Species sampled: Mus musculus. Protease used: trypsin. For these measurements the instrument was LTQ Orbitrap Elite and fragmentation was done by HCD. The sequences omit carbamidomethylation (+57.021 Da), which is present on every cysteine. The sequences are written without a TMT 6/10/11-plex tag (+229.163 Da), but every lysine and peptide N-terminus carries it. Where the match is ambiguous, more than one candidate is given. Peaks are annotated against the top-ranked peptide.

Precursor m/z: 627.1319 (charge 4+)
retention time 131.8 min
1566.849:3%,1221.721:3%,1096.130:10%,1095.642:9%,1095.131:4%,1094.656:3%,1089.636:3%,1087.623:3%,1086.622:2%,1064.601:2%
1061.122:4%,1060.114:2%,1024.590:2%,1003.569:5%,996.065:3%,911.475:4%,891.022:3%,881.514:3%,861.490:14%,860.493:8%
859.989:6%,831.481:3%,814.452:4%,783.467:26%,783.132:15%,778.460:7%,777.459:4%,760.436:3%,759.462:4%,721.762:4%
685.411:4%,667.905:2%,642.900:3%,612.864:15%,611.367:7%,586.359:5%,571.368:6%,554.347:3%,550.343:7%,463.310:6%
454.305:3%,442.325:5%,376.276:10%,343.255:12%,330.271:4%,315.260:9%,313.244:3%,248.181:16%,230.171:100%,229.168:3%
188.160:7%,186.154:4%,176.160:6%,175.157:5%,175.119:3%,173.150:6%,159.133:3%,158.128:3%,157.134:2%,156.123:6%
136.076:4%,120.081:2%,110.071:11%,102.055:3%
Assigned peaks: imm E 102.055; tag ion 230.171; a1 315.260; b1 343.255; y1 376.276; b2 442.325; y4 2+ 454.305; y2 463.310; y3 550.343; y6 2+ 554.347; b3 571.368; b6 2+ 586.359; y7 2+ 611.367; b7 2+ 642.900; y8 2+ 667.905; b4 685.411; y13 3+ 721.762; b5 814.452; y7 1221.721
Proposed sequence: IVENEKINAEKSSK - confident
Modified residues: only the fixed ones; Elemental formula: C99[13C]16H197N23[15N]4O33; Monoisotopic mass: 2504.4985 Da; Precursor error: -0.0 ppm; Share of listed intensity explained: 43%; Protein: Protein dpy-30 homolog (Dpy30, Q99LT0); Location: 30-43; Organism: Mus musculus; Order not shown by the fragments: A9-E10